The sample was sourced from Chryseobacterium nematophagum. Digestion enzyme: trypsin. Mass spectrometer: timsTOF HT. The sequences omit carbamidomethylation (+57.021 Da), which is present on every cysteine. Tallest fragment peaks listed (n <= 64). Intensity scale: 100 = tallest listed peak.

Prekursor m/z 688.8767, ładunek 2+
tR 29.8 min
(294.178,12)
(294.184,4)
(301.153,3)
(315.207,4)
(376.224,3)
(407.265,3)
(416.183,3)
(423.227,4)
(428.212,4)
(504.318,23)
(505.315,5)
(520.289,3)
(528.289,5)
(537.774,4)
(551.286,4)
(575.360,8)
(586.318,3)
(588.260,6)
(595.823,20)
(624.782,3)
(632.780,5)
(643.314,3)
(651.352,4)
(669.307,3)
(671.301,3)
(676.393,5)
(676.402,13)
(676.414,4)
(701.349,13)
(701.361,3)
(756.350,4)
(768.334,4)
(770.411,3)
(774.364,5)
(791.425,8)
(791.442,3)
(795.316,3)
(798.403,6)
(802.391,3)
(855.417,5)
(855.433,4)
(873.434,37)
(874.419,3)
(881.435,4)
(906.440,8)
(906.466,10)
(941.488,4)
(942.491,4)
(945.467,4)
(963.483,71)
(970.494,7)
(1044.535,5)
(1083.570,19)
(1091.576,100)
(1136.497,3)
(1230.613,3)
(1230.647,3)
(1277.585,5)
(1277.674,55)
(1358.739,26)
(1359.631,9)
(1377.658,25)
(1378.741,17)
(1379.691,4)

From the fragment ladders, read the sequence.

A neutral mass of 1375.739 Da follows from the precursor at m/z 688.8767 with charge 2+.

y ladder, starting at 19.018 for water plus a proton, read from the C-terminus:
y2 294.184: +275.166 = a gap that could be F + K
y3 407.265: +113.081 = L/I
y4 504.318: +97.053 = P
y5 575.360: +71.042 = A
y6 676.402: +101.042 = T
y7 791.425: +115.023 = D
y8 906.466: +115.041 = D
y9 963.483: +57.017 = G
y10 1091.576: +128.093 = K
y? 1277.674: +186.098 = a gap that could be W, or S + V
Last y ion to MH+: 99.07 = V

Take a proton (1.007) as the start and read the b series from the N-terminus:
b? 586.318: +585.311 = a gap that this step does not resolve
b? 701.349: +115.031 = D
b? 802.391: +101.042 = T
b? 873.434: +71.043 = A
b? 970.494: +97.060 = P
b? 1083.570: +113.076 = L/I
b? 1230.647: +147.077 = F
Delta (MH+ - H2O - last b): 128.09 = K

These steps get as far as V{186.098}KGDDTAPLFK, leaving the gaps open. Leu and Ile weigh the same, so both are written L.

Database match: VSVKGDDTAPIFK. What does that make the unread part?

186.098: SV, 186.100 by calculation
The whole peptide comes to 1375.735 Da, against 1375.739 measured.

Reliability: secure, 99%
Ions assigned:
294.184  y2 +FK
407.265  y3 +I
504.318  y4 +P
575.360  y5 +A
676.402  y6 +T
791.425  y7 +D
906.466  y8 +D
963.483  y9 +G
1091.576  y10 +K
595.823  y11^2+ +V
1277.674  y12 +S
586.318  b6
701.349  b7 +D
802.391  b8 +T
873.434  b9 +A
970.494  b10 +P
1083.570  b11 +I
1230.647  b12 +F
945.467  y9-H2O
537.774  y10-NH3^2+
855.417  b9-H2O
428.212  b9-H2O^2+
942.491  a10
301.153  int KGD